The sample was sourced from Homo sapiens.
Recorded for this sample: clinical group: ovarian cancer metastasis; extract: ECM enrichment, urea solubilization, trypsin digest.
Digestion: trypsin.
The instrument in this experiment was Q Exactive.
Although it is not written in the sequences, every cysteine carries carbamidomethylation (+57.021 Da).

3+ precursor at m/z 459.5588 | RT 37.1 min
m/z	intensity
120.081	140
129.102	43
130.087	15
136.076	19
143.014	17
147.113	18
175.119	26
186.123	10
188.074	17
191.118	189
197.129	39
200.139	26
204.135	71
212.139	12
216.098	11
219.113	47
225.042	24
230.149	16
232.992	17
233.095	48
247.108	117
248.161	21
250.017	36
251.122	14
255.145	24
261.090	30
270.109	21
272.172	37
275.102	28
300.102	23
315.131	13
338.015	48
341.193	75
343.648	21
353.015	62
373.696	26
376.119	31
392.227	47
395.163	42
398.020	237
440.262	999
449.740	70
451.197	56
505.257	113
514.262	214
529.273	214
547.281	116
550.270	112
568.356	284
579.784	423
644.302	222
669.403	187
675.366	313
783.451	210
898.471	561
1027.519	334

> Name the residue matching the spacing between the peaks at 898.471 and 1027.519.
The gap comes to 129.048. The residue that fits is glutamate (E), residue mass 129.043.

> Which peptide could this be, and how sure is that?
AFMEDNTKPAPR [99%]

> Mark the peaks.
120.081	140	imm(F)
129.102	43	?
130.087	15	?
136.076	19	?
143.014	17	?
147.113	18	?
175.119	26	y1
186.123	10	?
188.074	17	?
191.118	189	a2
197.129	39	?
200.139	26	?
204.135	71	?
212.139	12	int(TK-H2O)
216.098	11	int(NT)
219.113	47	b2
225.042	24	?
230.149	16	int(TK)
232.992	17	?
233.095	48	int(ME-CO)
247.108	117	?
248.161	21	?
250.017	36	?
251.122	14	?
255.145	24	y2-NH3
261.090	30	int(ME)
270.109	21	?
272.172	37	y2
275.102	28	?
300.102	23	?
315.131	13	?
338.015	48	?
341.193	75	?
343.648	21	?
353.015	62	?
373.696	26	?
376.119	31	int(MED)
392.227	47	y7++
395.163	42	?
398.020	237	?
440.262	999	y4
449.740	70	y8++
451.197	56	?
505.257	113	y9-H2O++
514.262	214	y9++
529.273	214	?
547.281	116	?
550.270	112	?
568.356	284	y5
579.784	423	y10++
644.302	222	?
669.403	187	y6
675.366	313	?
783.451	210	y7
898.471	561	y8
1027.519	334	y9

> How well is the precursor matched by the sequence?
The expected m/z is 459.5591, making the error -0.6 ppm.

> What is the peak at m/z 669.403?
m/z 669.403 = y6; the last 6 residues (TKPAPR), charge 1+.